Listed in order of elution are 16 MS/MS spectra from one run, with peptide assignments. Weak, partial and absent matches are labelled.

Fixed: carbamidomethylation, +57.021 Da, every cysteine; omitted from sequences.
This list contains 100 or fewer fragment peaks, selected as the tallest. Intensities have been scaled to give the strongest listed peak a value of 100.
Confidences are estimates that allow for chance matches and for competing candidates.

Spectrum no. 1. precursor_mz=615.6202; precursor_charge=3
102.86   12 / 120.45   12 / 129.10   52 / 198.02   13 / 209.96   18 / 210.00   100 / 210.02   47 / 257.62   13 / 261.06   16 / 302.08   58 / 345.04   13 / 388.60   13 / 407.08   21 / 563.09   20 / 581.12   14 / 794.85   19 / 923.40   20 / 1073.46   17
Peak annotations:
y_13++: 794.85
b_2++ +KK: 129.10
Leading candidate: KKGGNIEEYEEFCNK
Estimated probability: 60%
Observed mass: 1843.839 Da

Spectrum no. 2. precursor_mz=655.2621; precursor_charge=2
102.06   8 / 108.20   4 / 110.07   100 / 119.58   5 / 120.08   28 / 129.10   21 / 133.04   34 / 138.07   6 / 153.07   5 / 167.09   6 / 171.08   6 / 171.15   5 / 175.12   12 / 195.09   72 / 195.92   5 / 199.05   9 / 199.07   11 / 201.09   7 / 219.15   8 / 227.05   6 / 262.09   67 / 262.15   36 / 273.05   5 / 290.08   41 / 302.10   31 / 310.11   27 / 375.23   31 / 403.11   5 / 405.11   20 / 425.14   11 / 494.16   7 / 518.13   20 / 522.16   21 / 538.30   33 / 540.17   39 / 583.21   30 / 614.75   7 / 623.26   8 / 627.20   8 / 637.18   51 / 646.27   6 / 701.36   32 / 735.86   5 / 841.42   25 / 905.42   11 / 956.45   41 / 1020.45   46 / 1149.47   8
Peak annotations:
y_1+ +R: 175.12
y_2+ +S: 262.15
y_3+ +I: 375.23
y_4+ +Y: 538.30
y_5+ +Y: 701.36
y_7+ +GM[+15.9949]: 905.42
y_8+ +D: 1020.45
y_9+ +E: 1149.47
b_2+ +CE: 290.08
b_3+ +D: 405.11
y_7-CH4SO+: 841.42
y_8-CH4SO+: 956.45
a_1+: 133.04
a_2+: 262.09
prec-CH4SO++: 623.26
prec-H2O++: 646.27
internal EDG: 302.10
imm E: 102.06
Leading candidate: CEDGM[+15.9949]YYISR
Estimated probability: 99%
Mass error: -1.4 ppm; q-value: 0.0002; Observed mass: 1308.510 Da

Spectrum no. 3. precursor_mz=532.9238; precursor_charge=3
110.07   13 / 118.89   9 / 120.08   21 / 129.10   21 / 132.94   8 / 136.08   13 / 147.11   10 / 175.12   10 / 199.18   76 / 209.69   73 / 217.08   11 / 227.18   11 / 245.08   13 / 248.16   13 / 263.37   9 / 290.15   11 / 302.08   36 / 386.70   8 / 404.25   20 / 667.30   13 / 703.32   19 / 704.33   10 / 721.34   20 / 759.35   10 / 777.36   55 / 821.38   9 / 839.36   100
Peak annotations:
y_1+ +K: 147.11
y_2+ +T: 248.16
y_4+ +GV: 404.25
y_7+ +DEE: 777.36
b_6+: 721.34
y_1-H2O+: 129.10
y_7-H2O+: 759.35
b_6-H2O+: 703.32
imm H: 110.07
imm F: 120.08
imm Y: 136.08
Leading candidate: VYHSSFVDEEGVTK
Estimated probability: 90%
Mass error: +1.8 ppm; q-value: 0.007; Observed mass: 1595.750 Da

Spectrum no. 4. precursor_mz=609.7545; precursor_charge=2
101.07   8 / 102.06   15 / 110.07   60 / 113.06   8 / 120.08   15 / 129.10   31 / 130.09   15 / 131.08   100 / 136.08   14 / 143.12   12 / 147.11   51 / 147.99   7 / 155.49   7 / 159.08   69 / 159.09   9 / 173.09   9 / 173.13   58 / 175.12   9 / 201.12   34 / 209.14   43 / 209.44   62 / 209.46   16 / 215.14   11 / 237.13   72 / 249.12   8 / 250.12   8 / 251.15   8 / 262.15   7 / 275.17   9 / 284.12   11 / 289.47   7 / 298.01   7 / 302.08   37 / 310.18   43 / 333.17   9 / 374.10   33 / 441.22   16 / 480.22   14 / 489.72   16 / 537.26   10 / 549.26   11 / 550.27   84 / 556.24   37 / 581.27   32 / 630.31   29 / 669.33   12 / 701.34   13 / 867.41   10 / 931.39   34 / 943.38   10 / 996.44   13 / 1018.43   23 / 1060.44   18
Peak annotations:
y_1+ +K: 147.11
y_2+ +Y: 310.18
y_3+ +M: 441.22
y_4+ +D: 556.24
y_5+ +I: 669.33
y_7+ +DM[+15.9949]: 931.39
y_8+ +E: 1060.44
b_2+ +SA: 159.08
y_1-H2O+: 129.10
y_1-NH3+: 130.09
y_8-CH4SO+: 996.44
a_2+: 131.08
imm E: 102.06
imm Y: 136.08
Leading candidate: SAEDM[+15.9949]IDMYK
Estimated probability: 99%
Mass error: +0.0 ppm; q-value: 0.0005; Observed mass: 1217.494 Da

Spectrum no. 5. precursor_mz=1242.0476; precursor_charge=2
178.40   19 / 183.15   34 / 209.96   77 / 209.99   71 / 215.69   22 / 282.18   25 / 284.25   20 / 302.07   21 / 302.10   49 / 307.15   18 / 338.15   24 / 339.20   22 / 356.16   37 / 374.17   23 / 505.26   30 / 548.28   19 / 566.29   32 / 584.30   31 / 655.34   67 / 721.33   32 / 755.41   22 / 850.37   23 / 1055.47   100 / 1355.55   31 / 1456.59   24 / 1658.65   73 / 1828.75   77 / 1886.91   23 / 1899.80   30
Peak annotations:
y_4+: 505.26
y_6+ +SE: 721.33
y_7+ +E: 850.37
y_12+: 1355.55
y_13+ +T: 1456.59
y_15+ +SD: 1658.65
y_17+ +GL: 1828.75
y_18+ +A: 1899.80
y_20++ +PI: 1055.47
b_5+: 374.17
b_7+ +PI: 584.30
b_8+ +A: 655.34
b_5-H2O+: 356.16
b_7-H2O+: 566.29
internal API: 282.18
internal PIAG: 339.20
Leading candidate: ASGSAPIAGLSDTSSDSEESETEQK
Estimated probability: 90%
Mass error: -1.0 ppm; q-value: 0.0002; Observed mass: 2482.081 Da

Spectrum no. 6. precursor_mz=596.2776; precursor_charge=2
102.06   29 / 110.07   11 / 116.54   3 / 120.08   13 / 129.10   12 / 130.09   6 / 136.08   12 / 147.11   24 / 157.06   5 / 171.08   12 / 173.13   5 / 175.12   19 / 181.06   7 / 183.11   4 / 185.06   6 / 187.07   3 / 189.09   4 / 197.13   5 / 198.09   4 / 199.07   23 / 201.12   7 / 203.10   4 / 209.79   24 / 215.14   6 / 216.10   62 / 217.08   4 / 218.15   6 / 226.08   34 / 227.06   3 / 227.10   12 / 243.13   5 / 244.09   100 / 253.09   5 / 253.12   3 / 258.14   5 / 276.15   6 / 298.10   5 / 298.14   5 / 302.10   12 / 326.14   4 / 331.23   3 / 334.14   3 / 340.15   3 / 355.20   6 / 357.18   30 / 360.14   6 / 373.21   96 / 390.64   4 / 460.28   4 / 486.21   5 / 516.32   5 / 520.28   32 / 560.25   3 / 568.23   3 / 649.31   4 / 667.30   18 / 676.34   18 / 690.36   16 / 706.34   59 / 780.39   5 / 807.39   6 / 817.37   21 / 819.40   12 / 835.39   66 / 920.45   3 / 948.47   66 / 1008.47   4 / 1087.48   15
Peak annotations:
y_1+ +K: 147.11
y_2+ +E: 276.15
y_3+ +P: 373.21
y_4+ +F: 520.28
y_5+ +E: 649.31
y_6+ +G: 706.34
y_7+ +E: 835.39
y_8+ +L: 948.47
b_2+ +NE: 244.09
b_3+ +L: 357.18
b_4+ +E: 486.21
y_1-H2O+: 129.10
y_1-NH3+: 130.09
y_2-H2O+: 258.14
y_3-H2O+: 355.20
y_7-H2O+: 817.37
b_2-H2O+: 226.08
b_2-NH3+: 227.06
b_3-NH3+: 340.15
a_2+: 216.10
internal EG: 187.07
internal EL-CO: 215.14
internal PE: 227.10
internal EL: 243.13
internal GEF: 334.14
imm E: 102.06
imm F: 120.08
Leading candidate: NELEGEFPEK
Estimated probability: 99%
Mass error: -4.1 ppm; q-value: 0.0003; Observed mass: 1190.541 Da
Probably co-isolated: VVHDSELSTETEEIAK (3+, m/z 596.30): y_2+ 218.15, y_3+ 331.23, y_4+ 460.28, b_6+ 667.30, y_6+ 690.36, b_7+ 780.39

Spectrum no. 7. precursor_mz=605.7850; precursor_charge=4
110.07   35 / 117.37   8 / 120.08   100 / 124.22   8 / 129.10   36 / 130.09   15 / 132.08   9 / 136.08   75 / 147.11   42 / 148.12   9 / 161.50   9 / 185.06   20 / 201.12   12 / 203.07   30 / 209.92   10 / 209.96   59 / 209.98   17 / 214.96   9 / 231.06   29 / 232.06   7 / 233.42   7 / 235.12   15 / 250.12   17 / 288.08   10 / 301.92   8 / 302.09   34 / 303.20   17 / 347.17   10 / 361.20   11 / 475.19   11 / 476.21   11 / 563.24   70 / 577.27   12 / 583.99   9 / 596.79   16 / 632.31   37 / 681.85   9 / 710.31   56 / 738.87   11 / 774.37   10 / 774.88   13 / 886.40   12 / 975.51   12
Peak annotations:
y_3+ +GDR: 347.17
y_4+ +E: 476.21
y_5+ +S: 563.24
y_6+ +F: 710.31
b_10++: 596.79
b_11++ +A: 632.31
b_12++ +V: 681.85
b_13++ +N: 738.87
b_14++ +A: 774.37
imm H: 110.07
imm F: 120.08
imm Y: 136.08
Leading candidate: LEEHRGDLNQAVNAYFSEGDR
Estimated probability: 90%
Mass error: -1.8 ppm; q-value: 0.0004; Observed mass: 2419.111 Da

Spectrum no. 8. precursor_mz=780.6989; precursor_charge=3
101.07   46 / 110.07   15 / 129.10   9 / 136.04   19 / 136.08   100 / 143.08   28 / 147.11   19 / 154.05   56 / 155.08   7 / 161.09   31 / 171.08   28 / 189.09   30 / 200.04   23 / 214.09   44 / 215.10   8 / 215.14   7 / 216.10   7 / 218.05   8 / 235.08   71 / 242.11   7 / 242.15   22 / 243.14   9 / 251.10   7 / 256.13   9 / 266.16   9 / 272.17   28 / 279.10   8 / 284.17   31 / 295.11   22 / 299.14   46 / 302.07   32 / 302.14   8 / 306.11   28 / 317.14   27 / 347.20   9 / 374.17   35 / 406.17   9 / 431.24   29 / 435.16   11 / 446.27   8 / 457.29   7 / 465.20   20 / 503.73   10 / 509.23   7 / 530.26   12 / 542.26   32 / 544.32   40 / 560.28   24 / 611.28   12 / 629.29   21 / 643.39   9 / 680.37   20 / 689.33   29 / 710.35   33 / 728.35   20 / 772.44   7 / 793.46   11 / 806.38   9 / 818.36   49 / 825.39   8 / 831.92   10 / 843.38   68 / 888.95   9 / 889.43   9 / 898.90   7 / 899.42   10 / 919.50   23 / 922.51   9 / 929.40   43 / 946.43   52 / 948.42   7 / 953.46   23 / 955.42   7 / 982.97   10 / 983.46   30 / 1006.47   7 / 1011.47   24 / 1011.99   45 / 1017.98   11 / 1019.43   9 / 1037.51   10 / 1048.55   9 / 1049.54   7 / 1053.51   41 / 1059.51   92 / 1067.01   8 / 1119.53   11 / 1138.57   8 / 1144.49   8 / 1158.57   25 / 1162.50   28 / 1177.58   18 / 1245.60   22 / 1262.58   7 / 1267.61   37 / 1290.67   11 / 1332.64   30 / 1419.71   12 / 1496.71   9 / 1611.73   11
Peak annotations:
y_2+ +PR: 272.17
y_4+ +GK: 457.29
y_5+ +S: 544.32
y_6+ +V: 643.39
y_7+ +E: 772.44
y_8+ +F: 919.50
y_9+ +E: 1048.55
y_10+ +E: 1177.58
y_11+ +L: 1290.67
y_12+ +E: 1419.71
y_15++ +GSV: 831.92
y_16++ +N: 888.95
y_17++ +E: 953.46
y_18++ +E: 1017.98
y_19++ +A: 1053.51
b_2+ +SM[+15.9949]: 235.08
b_3+ +A: 306.11
b_4+ +E: 435.16
b_2-CH4SO+: 171.08
b_3-CH4SO+: 242.11
Leading candidate: SM[+15.9949]AEENGSVELEEFEVSGKPR
Estimated probability: 90%
Mass error: +6.9 ppm; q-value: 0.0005; Observed mass: 2339.075 Da

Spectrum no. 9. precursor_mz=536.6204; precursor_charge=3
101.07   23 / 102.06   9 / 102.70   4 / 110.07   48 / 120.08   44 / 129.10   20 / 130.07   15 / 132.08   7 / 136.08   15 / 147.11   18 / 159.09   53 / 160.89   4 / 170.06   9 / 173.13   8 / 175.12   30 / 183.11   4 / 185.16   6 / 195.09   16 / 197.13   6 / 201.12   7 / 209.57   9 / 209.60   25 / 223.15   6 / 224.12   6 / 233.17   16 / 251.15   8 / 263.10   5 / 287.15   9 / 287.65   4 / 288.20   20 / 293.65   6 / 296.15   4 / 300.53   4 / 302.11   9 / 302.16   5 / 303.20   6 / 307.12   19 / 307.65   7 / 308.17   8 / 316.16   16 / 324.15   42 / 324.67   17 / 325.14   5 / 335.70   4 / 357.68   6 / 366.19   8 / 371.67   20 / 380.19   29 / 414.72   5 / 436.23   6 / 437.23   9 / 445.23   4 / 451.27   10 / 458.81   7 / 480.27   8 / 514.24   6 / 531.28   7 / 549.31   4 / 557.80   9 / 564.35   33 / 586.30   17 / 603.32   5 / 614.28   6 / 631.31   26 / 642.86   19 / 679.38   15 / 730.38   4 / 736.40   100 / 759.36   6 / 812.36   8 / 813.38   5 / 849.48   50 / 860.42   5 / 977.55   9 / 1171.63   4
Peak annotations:
y_1+ +R: 175.12
y_2+ +L: 288.20
y_3+ +Y: 451.27
y_4+ +L: 564.35
y_5+ +D: 679.38
y_6+ +G: 736.40
y_7+ +I: 849.48
y_8+ +Q: 977.55
y_9++ +H: 557.80
y_10+ +G: 1171.63
y_11++ +I: 642.86
b_2+ +WH: 324.15
b_3+ +I: 437.23
b_5+ +GH: 631.31
b_5++: 316.16
b_6+ +Q: 759.36
b_6++: 380.19
y_8-H2O++: 480.27
b_6-NH3++: 371.67
b_9-NH3++: 514.24
a_2+: 296.15
a_5+: 603.32
internal GH: 195.09
internal HI-CO: 223.15
internal HI: 251.15
internal HIG: 308.17
internal IGHQ: 436.23
internal HIGH: 445.23
imm Q: 101.07
imm H: 110.07
imm Y: 136.08
imm W: 159.09
Leading candidate: WHIGHQIGDLYLR
Estimated probability: 99%
Mass error: +1.6 ppm; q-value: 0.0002; Observed mass: 1606.839 Da

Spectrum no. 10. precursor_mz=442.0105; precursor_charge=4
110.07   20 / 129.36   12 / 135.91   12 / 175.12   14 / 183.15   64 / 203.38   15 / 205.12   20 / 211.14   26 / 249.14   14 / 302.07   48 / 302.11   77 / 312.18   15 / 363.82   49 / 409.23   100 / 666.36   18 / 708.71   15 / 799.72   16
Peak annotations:
y_1+ +R: 175.12
y_3+ +PH: 409.23
y_3++: 205.12
y_6+ +GSL: 666.36
b_2+ +LP: 211.14
a_2+: 183.15
imm H: 110.07
Leading candidate: LPILGNIHQLGSLPHR
Estimated probability: 45%
Other contenders: LPLLGNIHQLGSLPHR, probability 45%
The sequence fits with Ile and with Leu.
Observed mass: 1764.013 Da

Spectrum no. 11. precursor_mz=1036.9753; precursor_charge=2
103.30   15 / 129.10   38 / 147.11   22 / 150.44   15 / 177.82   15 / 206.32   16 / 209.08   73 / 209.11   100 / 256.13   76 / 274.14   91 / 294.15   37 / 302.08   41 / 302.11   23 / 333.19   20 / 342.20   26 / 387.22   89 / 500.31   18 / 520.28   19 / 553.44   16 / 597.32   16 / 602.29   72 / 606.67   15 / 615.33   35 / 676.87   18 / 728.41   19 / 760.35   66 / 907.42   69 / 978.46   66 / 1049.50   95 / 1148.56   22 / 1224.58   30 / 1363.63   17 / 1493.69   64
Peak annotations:
y_6+: 602.29
y_8+ +GT: 760.35
y_9+ +F: 907.42
y_10+ +A: 978.46
y_11+ +A: 1049.50
y_12+ +V: 1148.56
y_15+ +TDE: 1493.69
internal GTP: 256.13
Leading candidate: YSESITDEVAAFGTPASGDR
Estimated probability: 90%
Mass error: +1.3 ppm; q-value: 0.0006; Observed mass: 2071.936 Da

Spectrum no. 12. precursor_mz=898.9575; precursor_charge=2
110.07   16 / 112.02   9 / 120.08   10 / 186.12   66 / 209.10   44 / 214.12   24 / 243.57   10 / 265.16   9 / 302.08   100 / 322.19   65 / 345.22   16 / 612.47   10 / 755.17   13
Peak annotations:
y_3+ +GLR: 345.22
b_2+ +AH: 209.10
b_3+ +L: 322.19
imm H: 110.07
imm F: 120.08
Leading candidate: AHLLFDFHQEVDGLR
Estimated probability: 60%
Observed mass: 1795.900 Da

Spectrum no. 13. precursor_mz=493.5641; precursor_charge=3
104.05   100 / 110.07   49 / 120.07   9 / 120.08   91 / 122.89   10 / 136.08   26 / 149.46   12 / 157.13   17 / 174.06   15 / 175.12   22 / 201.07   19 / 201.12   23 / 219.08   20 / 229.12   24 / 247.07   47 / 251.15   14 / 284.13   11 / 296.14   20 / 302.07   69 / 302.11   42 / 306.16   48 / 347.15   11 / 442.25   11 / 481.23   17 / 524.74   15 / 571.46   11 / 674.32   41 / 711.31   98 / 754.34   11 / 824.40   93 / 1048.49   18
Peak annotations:
y_1+ +R: 175.12
y_2+ +M: 306.16
y_5+ +FEE: 711.31
y_6+ +I: 824.40
y_7++ +H: 481.23
y_8+ +S: 1048.49
y_8++: 524.74
y_11++ +DLA: 674.32
b_2+ +MD: 247.07
y_5-H2O++: 347.15
a_2+: 219.08
internal DL-CO: 201.12
internal DL: 229.12
internal HI: 251.15
internal ASH: 296.14
imm M: 104.05
imm H: 110.07
imm F: 120.08
Leading candidate: MDLASHIFEEMR
Estimated probability: 99%
Mass error: +0.7 ppm; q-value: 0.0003; Observed mass: 1477.670 Da

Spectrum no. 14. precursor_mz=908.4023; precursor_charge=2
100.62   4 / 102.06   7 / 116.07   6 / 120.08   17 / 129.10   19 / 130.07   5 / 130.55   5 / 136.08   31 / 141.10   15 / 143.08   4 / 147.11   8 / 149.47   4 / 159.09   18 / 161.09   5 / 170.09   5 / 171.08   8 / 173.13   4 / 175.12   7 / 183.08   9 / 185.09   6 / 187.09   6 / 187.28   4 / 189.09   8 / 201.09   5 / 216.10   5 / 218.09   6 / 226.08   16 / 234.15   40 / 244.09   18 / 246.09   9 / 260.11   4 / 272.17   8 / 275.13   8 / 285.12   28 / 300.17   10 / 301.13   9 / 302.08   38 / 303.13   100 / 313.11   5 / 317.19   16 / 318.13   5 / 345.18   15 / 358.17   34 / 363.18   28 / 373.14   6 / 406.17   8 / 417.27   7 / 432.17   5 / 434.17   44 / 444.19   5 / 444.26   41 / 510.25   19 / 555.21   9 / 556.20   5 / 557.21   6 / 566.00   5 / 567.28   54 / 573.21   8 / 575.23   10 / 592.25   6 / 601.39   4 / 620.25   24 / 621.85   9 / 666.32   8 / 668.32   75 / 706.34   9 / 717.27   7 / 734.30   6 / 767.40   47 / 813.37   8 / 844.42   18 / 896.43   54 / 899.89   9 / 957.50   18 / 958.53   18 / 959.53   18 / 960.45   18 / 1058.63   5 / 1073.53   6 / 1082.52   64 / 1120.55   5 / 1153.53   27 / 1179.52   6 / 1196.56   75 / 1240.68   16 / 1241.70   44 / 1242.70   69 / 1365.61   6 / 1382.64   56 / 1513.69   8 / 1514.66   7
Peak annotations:
y_1+ +K: 147.11
y_2+ +S: 234.15
y_3+ +E: 363.18
y_4+ +F: 510.25
y_5+ +G: 567.28
y_6+ +T: 668.32
y_7+ +V: 767.40
y_8+ +E: 896.43
y_9+ +W: 1082.52
y_10+ +N: 1196.56
y_11+ +W: 1382.64
y_12+ +M: 1513.69
b_2+ +ST: 189.09
b_3+ +N: 303.13
b_4+ +M: 434.17
b_5+ +W: 620.25
b_6+ +N: 734.30
y_1-H2O+: 129.10
y_3-H2O+: 345.18
y_10-NH3+: 1179.52
y_11-NH3+: 1365.61
b_2-H2O+: 171.08
b_3-H2O+: 285.12
b_6-NH3+: 717.27
a_2+: 161.09
a_3+: 275.13
a_5+: 592.25
prec-NH3++: 899.89
internal TN: 216.10
internal NM-CO: 218.09
internal NM: 246.09
internal WN: 301.13
internal MW: 318.13
internal NMW: 432.17
imm E: 102.06
imm F: 120.08
imm W: 159.09
Leading candidate: STNMWNWEVTGFESK
Estimated probability: 99%
Mass error: -1.8 ppm; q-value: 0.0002; Observed mass: 1814.790 Da

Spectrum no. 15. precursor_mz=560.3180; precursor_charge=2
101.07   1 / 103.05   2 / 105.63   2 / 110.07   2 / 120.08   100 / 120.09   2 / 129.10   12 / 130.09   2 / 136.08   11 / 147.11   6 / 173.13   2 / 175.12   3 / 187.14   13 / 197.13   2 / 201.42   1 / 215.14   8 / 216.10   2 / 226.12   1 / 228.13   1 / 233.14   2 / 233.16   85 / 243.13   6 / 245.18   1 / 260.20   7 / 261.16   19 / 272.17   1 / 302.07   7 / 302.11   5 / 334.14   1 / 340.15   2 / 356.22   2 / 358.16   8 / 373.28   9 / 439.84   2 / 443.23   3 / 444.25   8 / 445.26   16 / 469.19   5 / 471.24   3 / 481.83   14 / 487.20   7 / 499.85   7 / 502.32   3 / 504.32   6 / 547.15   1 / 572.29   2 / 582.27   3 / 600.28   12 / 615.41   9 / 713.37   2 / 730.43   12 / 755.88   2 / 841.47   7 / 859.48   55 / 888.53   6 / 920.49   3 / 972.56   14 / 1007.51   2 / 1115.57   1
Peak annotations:
y_1+ +K: 147.11
y_2+ +L: 260.20
y_3+ +L: 373.28
y_4+ +E: 502.32
y_5+ +L: 615.41
y_6+ +D: 730.43
y_7+ +E: 859.48
y_8+ +L: 972.56
b_2+ +FL: 261.16
y_1-H2O+: 129.10
y_1-NH3+: 130.09
y_7-H2O+: 841.47
a_2+: 233.16
internal LE-CO: 215.14
internal LE: 243.13
internal LED-H2O: 340.15
internal LEL: 356.22
internal LED: 358.16
internal LEDL: 471.24
internal EDLE: 487.20
imm F: 120.08
Leading candidate: FLEDLELLK
Estimated probability: 99%
Mass error: -0.8 ppm; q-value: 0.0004; Observed mass: 1118.621 Da

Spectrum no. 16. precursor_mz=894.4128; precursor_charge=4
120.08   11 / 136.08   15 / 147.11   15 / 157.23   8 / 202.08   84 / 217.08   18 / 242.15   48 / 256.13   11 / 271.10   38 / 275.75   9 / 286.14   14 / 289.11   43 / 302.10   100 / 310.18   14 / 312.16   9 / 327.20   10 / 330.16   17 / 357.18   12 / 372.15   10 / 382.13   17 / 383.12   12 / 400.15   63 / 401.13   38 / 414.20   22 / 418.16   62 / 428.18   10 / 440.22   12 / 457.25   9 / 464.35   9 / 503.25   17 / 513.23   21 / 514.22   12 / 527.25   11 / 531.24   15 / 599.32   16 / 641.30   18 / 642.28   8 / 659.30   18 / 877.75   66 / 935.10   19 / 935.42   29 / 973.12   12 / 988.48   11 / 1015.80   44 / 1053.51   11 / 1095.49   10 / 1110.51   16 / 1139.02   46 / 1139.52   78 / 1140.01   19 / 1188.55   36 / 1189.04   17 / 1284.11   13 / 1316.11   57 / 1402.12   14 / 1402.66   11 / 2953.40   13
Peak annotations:
y_1+ +K: 147.11
y_2+ +Y: 310.18
y_3+ +F: 457.25
y_5+ +AA: 599.32
y_8+ +M[+15.9949]LE: 988.48
y_18++: 1110.51
y_19++ +G: 1139.02
y_20++ +V: 1188.55
y_23++ +PSA: 1316.11
y_23+++: 877.75
y_25++ +GD: 1402.12
y_25+++: 935.10
b_2+ +SN: 202.08
b_3+ +S: 289.11
b_4+ +E: 418.16
b_5+ +L: 531.24
b_7+ +GA: 659.30
y_3-NH3+: 440.22
y_4-NH3++: 256.13
y_23-CH4SO++: 1284.11
b_3-H2O+: 271.10
b_4-H2O+: 400.15
b_4-NH3+: 401.13
b_5-H2O+: 513.23
b_5-NH3+: 514.22
b_7-H2O+: 641.30
b_7-NH3+: 642.28
a_5+: 503.25
internal SE: 217.08
internal LQ: 242.15
internal IGD: 286.14
internal SEL-H2O: 312.16
internal SEL: 330.16
internal AIGD: 357.18
imm F: 120.08
imm Y: 136.08
y_19++ isotope: 1139.52
Leading candidate: SNSELGAIGDPSAVGPMHDQMHNLQM[+15.9949]LEAAFYK
Estimated probability: 85%
Mass error: -3.0 ppm; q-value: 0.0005; Observed mass: 3573.622 Da

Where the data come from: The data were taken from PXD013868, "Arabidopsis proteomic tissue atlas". The sample comes from Arabidopsis thaliana. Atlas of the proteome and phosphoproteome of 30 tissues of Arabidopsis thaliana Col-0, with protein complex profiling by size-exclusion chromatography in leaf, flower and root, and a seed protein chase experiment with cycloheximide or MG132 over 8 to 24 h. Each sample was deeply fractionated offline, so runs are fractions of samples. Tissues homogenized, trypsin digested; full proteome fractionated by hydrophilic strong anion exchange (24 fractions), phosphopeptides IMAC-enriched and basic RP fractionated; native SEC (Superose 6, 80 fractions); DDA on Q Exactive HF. Conditions of this sample: strain: Columbia-0; genotype: wild type. Digestion: trypsin. Instrument = Q Exactive HF; fragmentation = HCD.